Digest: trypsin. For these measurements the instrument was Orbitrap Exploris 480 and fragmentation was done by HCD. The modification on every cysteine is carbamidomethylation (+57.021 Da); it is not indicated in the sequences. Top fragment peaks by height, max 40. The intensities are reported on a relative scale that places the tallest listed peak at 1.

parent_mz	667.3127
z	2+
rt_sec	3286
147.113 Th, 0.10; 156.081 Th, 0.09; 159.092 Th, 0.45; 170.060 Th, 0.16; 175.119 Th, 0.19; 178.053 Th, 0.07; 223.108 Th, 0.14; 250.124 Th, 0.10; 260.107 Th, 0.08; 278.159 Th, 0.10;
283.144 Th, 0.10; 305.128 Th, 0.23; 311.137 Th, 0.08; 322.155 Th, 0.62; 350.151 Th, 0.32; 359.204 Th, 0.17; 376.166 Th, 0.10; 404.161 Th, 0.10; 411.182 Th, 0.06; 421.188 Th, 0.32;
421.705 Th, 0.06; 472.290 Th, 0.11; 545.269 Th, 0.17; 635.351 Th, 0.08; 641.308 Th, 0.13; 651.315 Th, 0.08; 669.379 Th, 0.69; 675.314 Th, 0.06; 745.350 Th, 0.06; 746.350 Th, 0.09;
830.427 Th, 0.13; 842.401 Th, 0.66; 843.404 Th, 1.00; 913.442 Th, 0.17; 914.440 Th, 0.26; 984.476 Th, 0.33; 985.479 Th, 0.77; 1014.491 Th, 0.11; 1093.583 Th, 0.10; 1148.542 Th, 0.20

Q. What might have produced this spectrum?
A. WYAAPAEGEPSR - near certain, 99%

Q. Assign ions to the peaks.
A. 175.119 -> y1 +R | 359.204 -> y3 +PS | 545.269 -> y5 +GE | 745.350 -> y7 +AE | 842.401 -> y8 +P | 421.705 -> y8^2 | 913.442 -> y9 +A | 984.476 -> y10 +A | 350.151 -> b2 +WY | 421.188 -> b3 +A | 322.155 -> a2 | 159.092 -> W immonium

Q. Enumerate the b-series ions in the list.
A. b2 and b3.